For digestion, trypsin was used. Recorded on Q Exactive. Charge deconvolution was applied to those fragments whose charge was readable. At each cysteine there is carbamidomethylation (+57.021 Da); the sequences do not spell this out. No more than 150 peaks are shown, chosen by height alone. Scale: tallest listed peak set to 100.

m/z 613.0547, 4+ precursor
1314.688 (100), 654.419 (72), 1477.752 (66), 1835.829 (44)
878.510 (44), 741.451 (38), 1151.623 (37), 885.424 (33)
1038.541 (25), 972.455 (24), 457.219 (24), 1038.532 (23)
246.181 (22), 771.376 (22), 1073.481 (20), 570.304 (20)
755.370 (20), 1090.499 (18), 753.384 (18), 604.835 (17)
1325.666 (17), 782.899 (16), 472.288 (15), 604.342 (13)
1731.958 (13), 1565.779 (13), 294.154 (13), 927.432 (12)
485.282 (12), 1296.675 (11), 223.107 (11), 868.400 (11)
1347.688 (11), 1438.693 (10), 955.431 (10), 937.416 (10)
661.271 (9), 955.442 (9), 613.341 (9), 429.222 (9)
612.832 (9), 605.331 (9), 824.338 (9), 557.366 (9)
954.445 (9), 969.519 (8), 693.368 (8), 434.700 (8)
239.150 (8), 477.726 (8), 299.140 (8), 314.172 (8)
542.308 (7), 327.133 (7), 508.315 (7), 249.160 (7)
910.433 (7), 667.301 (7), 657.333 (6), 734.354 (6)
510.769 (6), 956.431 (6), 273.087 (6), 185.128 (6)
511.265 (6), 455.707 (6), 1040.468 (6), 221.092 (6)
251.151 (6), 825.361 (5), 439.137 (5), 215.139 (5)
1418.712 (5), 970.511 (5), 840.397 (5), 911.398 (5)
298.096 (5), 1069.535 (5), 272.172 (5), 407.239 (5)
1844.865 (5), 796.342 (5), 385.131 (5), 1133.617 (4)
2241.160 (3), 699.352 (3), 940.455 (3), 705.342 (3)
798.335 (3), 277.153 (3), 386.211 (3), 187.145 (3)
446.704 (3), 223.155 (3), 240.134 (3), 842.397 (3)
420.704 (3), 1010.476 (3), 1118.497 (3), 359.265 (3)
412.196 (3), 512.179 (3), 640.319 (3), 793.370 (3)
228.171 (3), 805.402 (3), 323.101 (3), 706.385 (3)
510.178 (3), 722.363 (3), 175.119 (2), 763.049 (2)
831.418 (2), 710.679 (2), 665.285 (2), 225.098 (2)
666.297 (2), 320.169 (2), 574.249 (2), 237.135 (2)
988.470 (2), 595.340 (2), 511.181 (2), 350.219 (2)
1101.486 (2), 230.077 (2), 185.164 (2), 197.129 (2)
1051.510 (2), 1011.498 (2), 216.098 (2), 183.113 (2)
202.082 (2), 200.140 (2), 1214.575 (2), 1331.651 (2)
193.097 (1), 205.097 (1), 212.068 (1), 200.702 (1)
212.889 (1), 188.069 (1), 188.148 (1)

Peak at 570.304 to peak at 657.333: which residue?
It works out to 87.029, which fits serine (S) (residue mass 87.032).

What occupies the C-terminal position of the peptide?
K, that is, lysine.

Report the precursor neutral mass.
Take the m/z, subtract 1.00728, multiply what remains by 4, and you get 2448.190 Da.

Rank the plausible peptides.
YGVHISNNSYYLCHSPPTIVK (99%)

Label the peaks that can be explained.
1314.688: y11
654.419: y6
1477.752: y12
878.510: y8
741.451: y7
1151.623: y10
885.424: b8
1038.541: y9
972.455: b9
457.219: b4
246.181: y2
771.376: b7
570.304: b5
782.899: y13++
294.154: int GVH
1296.675: y11-H2O
868.400: b8-NH3
955.431: b9-NH3
955.442: b9-H2O isotope
429.222: a4
557.366: y5
954.445: b9-H2O
434.700: b8-NH3++
477.726: b9-H2O++
299.140: int YY-CO
542.308: a5
327.133: int YY
508.315: int PPTIV
249.160: int YL-CO
657.333: b6
510.769: y9-H2O++
956.431: b9-NH3 isotope
221.092: b2
251.151: int HI
215.139: int TI
298.096: int CH
407.239: int GVHI
385.131: int CHS
1133.617: y10-H2O
940.455: y16++
277.153: int YL
187.145: int TI-CO
223.155: int HI-CO
1118.497: b10-NH3
359.265: y3
228.171: y2-H2O
710.679: y18+++
225.098: int HS
320.169: b6-H2O++
574.249: int YLCH
237.135: int VH
350.219: int VHI
197.129: int TI-H2O
202.082: int SN
193.097: a2

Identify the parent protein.
Phosphoglucomutase-2 (NEMVEDRAFT_v1g163252, A7RVP4), residues 468 to 488.

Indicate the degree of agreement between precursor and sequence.
Taking 613.0547 as the calculated m/z, the error equals 0.0 ppm.

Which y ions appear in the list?
y2, y3, y5, y6, y7, y8, y9, y10, y11, y12, y13, y16 and y18.

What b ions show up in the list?
b2, b4, b5, b6, b7, b8 and b9.